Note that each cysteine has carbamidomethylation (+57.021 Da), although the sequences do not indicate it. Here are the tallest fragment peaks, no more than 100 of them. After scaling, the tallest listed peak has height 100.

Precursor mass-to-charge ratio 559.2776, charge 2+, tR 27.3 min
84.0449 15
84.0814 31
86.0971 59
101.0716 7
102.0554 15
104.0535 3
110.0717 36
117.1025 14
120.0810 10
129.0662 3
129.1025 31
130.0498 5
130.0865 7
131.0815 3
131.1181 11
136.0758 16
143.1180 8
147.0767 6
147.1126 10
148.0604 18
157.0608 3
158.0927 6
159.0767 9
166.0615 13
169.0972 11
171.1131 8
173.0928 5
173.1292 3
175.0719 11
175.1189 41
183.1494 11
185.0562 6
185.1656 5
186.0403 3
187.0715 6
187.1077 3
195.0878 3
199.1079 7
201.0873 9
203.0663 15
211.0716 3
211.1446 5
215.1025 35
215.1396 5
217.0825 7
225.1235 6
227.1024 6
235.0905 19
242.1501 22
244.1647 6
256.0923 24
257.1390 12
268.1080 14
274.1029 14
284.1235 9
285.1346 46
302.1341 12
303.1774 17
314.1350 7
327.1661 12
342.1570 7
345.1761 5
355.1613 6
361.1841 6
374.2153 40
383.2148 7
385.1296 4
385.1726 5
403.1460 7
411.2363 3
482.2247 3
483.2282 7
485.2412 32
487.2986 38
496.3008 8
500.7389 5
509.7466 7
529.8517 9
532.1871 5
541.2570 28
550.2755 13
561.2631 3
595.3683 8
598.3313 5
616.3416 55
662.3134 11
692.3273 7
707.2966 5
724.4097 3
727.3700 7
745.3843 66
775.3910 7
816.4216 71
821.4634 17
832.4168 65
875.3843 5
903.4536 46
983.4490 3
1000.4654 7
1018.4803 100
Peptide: VDSAEELAQR, probability 99%
Theoretical neutral mass: 1116.5411 Da; Error: -0.4 ppm; Bond coverage: 9 of 9; Precursor neutral mass: 1116.541 Da
Annotated peaks:
  84.04 Imm-E-H2O
  86.10 Imm-L/I
  101.07 Imm-Q
  102.06 Imm-E
  131.08 int. SA-CO
  158.09 y1-NH3
  159.08 int. SA
  173.09 int. AE-CO
  175.07 int. DS-CO
  175.12 y1
  185.06 int. DS-H2O
  187.11 a2
  201.09 int. AE
  203.07 int. DS
  215.10 b2
  256.09 int. DSA-H2O
  274.10 int. DSA
  284.12 b3-H2O
  302.13 b3
  303.18 y2
  355.16 b4-H2O
  374.22 y3
  403.15 int. DSAE
  487.30 y4
  500.74 y9-H2O^2
  509.75 y9^2
  550.28 precursor-H2O^2
  598.33 y5-H2O
  616.34 y5
  727.37 y6-H2O
  745.38 y6
  816.42 y7
  903.45 y8
  1000.47 y9-H2O
  1018.48 y9
Looks chimeric with: FHGLTAEGER (2+, m/z 558.78): b2 285.13, b3 342.16, y3 361.18, y5 561.26, y6 662.31, y7 775.39, y8 832.42

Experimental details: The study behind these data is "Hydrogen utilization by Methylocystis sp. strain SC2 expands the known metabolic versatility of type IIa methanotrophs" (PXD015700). Biological source: Methylocystis hydrogenophila. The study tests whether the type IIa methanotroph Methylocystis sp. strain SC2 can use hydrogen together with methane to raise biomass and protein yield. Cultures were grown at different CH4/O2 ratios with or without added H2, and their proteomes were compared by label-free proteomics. Sample conditions: strain: SC2; material: cells. Digest: trypsin. The mass spectrometer was Q Exactive.